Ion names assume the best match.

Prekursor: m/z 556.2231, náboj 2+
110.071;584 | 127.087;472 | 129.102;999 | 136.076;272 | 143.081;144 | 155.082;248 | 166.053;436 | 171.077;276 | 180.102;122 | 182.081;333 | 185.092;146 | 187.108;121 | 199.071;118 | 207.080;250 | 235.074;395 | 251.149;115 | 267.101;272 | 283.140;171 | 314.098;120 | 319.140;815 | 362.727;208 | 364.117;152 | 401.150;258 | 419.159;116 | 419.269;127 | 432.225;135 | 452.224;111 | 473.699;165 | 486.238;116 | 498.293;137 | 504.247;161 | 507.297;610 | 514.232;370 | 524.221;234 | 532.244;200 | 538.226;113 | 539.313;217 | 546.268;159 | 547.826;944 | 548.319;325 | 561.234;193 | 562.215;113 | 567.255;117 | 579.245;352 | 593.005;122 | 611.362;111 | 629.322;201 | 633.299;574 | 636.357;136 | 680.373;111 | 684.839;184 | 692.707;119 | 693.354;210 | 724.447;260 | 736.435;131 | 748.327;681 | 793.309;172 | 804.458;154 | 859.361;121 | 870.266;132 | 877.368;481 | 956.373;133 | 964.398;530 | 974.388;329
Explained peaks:
182.08: y1 +Y
319.14: y2 +H
432.23: y3 +L
546.27: y4 +N
633.30: y5 +S
748.33: y6 +D
877.37: y7 +E
964.40: y8 +S
235.07: b2 +M(ox)S
364.12: b3 +E
793.31: b7
859.36: y7-H2O
473.70: y8-H2O++
171.08: b2-CH4SO
207.08: a2
524.22: parent-CH4SO++
452.22: int SNLH
110.07: immonium H
136.08: immonium Y
Best match: M(ox)SEDSNLHY
Probability: 99%
Close rivals: none
Modifications: oxidation on M1
Formula: C45H66N12O19S
Theoretical neutral mass: 1110.4288 Da
Mass error: +2.6 ppm
Share of listed intensity explained: 38%
Backbone bonds with an ion: 8 of 8
From protein: Uncharacterized protein C11orf52 (C11orf52, Q96A22)
Location: 70-78
Protein's organism: Homo sapiens
Neutral mass: 1110.432 Da
Order not fixed by the main ion series: none

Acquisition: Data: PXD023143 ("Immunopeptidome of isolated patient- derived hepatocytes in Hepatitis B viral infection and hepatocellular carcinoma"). Sample species: Homo sapiens. Experimental condition: extract: HLA-I bound peptides (immunoprecipitation). Data were acquired on peptides that had not been treated with a protease. Setup: Orbitrap Fusion Lumos, HCD.